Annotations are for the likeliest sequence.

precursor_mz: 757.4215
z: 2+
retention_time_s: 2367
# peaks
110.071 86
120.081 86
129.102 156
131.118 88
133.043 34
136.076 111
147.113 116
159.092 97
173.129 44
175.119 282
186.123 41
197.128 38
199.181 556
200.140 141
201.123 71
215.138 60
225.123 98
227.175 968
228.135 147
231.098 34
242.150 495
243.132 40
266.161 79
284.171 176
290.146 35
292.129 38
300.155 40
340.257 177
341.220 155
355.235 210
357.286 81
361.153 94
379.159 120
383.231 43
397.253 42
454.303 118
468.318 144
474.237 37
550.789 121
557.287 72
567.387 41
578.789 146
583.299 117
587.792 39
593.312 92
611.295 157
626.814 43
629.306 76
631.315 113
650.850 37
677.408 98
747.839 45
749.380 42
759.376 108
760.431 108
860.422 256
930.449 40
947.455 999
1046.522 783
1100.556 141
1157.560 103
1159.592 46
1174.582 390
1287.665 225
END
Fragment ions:
  175.119 y1
  290.146 y2
  631.315 y5
  759.376 y6
  860.422 y7
  947.455 y8
  1046.522 y9
  1174.582 y10
  587.792 y10 2+
  1287.665 y11
  227.175 b2
  340.257 b3
  468.318 b4
  567.387 b5
  1157.560 y10-NH3
  578.789 y10-H2O 2+
  199.181 a2
  200.140 int. QV-CO
  228.135 int. QV
  242.150 int. LQ
  341.220 int. LQV
  355.235 int. LLQ
  454.303 int. LLQV
Candidate sequences:
1. ILLQVSTQNNLDR | 0.99
Modified residues: none
Molecular formula: C64H112N20O22
Cleavages seen: 9 of 12
Taxon: Psylliodes chrysocephalus
Order taken from the database: N9-L11

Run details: This one is from Psylliodes chrysocephalus. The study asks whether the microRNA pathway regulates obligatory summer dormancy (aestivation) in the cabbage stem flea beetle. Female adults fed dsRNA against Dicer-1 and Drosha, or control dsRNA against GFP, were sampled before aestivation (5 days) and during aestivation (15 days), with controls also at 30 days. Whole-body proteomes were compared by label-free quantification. Recorded for this sample: material: whole body, adult females (pool of 4). Proteins were subjected to digestion with trypsin. Instrument and fragmentation method: Q Exactive, HCD.